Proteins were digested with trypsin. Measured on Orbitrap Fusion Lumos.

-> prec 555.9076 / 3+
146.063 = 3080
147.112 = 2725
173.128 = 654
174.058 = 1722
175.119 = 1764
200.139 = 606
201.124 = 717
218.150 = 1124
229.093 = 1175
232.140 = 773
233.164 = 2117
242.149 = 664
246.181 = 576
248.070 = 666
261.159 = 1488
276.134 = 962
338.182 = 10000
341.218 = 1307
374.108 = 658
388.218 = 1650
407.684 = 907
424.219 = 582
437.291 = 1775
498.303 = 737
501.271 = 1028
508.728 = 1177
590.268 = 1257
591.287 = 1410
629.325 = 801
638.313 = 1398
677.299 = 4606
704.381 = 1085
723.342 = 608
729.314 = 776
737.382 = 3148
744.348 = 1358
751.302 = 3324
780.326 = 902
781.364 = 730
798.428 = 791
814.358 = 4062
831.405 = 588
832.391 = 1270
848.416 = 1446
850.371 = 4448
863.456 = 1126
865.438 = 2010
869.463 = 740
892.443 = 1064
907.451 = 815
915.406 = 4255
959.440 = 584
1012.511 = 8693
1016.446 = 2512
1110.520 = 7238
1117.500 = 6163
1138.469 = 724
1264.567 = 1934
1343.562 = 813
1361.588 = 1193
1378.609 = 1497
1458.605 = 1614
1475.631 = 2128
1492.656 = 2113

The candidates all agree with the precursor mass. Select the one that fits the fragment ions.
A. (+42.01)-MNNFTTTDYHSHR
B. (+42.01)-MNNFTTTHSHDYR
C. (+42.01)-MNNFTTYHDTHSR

Candidate B, (+42.01)-MNNFTTTHSHDYR. Counting the matched b and y ions gives 12 for A, 15 for B and 10 for C.

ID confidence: 0.99
Explained peaks:
m/z 146.063: a1+
m/z 174.058: b1+
m/z 175.119: y1+
m/z 229.093: int NN
m/z 338.182: y2+
m/z 407.684: y6++
m/z 508.728: y8++
m/z 590.268: y4+
m/z 677.299: y5+
m/z 751.302: b6+
m/z 814.358: y6+
m/z 915.406: y7+
m/z 1016.446: y8+
m/z 1117.500: y9+
m/z 1264.567: y10+
m/z 1361.588: y11-NH3+
m/z 1378.609: y11+
m/z 1475.631: y12-NH3+
m/z 1492.656: y12+
Likely interfering peptide: TRLEEDSQLTEDVK/3 at m/z 554.95, with y1+ 147.112, y2+ 246.181, b5+ 629.325, y6+ 704.381, b6+ 744.348, b8+ 959.440